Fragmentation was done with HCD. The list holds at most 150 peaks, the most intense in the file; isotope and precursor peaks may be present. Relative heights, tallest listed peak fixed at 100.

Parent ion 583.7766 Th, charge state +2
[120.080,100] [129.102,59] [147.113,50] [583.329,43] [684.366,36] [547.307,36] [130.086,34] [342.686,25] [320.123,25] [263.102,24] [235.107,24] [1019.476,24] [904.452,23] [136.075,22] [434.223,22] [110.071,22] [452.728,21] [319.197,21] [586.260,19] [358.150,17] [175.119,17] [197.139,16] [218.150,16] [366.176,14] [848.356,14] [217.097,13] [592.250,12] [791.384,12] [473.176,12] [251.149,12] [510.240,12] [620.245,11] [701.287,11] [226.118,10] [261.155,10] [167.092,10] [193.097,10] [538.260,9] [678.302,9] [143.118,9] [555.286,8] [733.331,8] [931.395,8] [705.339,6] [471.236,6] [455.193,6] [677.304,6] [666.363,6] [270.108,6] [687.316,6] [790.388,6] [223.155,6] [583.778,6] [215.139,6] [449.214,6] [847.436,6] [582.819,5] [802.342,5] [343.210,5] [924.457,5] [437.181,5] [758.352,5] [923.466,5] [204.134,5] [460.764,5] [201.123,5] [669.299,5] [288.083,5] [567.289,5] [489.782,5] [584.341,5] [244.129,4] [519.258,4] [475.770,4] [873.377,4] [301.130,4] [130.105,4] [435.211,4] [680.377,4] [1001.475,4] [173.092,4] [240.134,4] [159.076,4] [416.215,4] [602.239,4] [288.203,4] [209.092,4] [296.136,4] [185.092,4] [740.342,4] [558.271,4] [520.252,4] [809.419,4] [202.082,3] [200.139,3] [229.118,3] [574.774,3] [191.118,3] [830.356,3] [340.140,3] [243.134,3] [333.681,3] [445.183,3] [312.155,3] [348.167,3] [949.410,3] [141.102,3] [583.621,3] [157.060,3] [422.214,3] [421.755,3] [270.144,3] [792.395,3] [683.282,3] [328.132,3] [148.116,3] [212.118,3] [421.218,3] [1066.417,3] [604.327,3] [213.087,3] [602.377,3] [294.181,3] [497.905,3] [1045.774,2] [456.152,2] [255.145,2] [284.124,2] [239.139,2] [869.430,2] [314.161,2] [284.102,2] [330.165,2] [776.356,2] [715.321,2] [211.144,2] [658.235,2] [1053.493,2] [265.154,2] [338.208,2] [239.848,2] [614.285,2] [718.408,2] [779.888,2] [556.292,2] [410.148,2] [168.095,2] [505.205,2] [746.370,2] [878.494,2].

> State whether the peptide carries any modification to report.
Modifications to report: none.

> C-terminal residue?
It is lysine (K).

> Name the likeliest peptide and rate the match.
FDGYHLDTAK
Match probability: 99%
Other possibilities: none in contention

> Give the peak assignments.
y1+ 147.113 | y2+ 218.150 | y3+ 319.197 | y4+ 434.223 | y5+ 547.307 | y6+ 684.366 | y6++ 342.686 | y7+ 847.436 | y8+ 904.452 | y8++ 452.728 | y9+ 1019.476 | y9++ 510.240 | b2+ 263.102 | b3+ 320.123 | b5+ 620.245 | b6+ 733.331 | b7+ 848.356 | b8+ 949.410 | y1-H2O+ 129.102 | y1-NH3+ 130.086 | y2-H2O+ 200.139 | y2-NH3+ 201.123 | y4-H2O+ 416.215 | y5-H2O++ 265.154 | y6-H2O++ 333.681 | y9-H2O+ 1001.475 | b5-H2O+ 602.239 | b6-H2O+ 715.321 | b8-H2O+ 931.395 | a2+ 235.107 | a5+ 592.250 | p-H2O++ 574.774 | p++ 583.778 | int TA 173.092 | int HL-CO 223.155 | int LD 229.118 | int HL 251.149 | int YH 301.130 | int LDT-H2O 312.155 | int LDT 330.165 | int GYH 358.150 | int HLD 366.176 | int GYHL 471.236 | int DGYH 473.176 | imm H 110.071 | imm F 120.080 | imm Y 136.075 | y1-H2O+ isotope 130.105 | y1+ isotope 148.116

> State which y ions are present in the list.
y1, y2, y3, y4, y5, y6, y7, y8 and y9.

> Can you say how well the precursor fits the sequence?
m/z calculated: 583.7775. Resulting error: -1.5 ppm.

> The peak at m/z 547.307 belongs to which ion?
m/z: 547.307 | Ion: y5+ | Description: the last 5 residues (LDTAK), charge 1+

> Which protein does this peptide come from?
Latent-transforming growth factor beta-binding protein 1 (LTBP1, Q14766), residues 1648 to 1657.